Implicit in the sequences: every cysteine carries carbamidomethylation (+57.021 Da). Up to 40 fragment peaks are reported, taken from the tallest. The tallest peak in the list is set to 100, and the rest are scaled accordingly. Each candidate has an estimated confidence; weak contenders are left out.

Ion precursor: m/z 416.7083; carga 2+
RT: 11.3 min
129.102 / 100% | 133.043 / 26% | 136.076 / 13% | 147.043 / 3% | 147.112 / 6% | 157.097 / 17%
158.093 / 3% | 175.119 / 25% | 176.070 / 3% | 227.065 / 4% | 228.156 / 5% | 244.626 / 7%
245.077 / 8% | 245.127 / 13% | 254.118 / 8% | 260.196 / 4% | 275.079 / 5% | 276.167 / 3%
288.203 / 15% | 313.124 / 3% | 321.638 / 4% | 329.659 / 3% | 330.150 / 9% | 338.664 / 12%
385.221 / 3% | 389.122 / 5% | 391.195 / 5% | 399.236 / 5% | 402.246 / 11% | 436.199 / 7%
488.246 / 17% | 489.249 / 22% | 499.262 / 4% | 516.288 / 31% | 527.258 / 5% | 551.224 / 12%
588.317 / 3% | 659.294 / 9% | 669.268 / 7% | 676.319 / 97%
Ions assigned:
m/z 175.119: y1 +R
m/z 288.203: y2 +L
m/z 402.246: y3 +N
m/z 516.288: y4 +N
m/z 676.319: y5 +C
m/z 338.664: y5²⁺
m/z 157.097: b2 +GV
m/z 158.093: y1-NH3
m/z 385.221: y3-NH3
m/z 499.262: y4-NH3
m/z 659.294: y5-NH3
m/z 330.150: y5-NH3²⁺
m/z 129.102: a2
m/z 275.079: CN internal
m/z 389.122: CNN internal
m/z 133.043: immonium C(cam)
Putative peptide: GVCNNLR
Reliability: confident, 99%
Formula: C32H57N13O11S | Precursor mass error: -0.1 ppm | Share of listed intensity explained: 69% | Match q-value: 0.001 | Precursor neutral mass: 831.402 Da | Order not shown by the fragments: G1-V2

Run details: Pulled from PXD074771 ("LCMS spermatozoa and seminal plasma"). Taxonomy: Equus caballus. The sample: material: seminal plasma. The peptides come from proteins digested with trypsin. For these measurements the instrument was Q Exactive HF and fragmentation was done by HCD.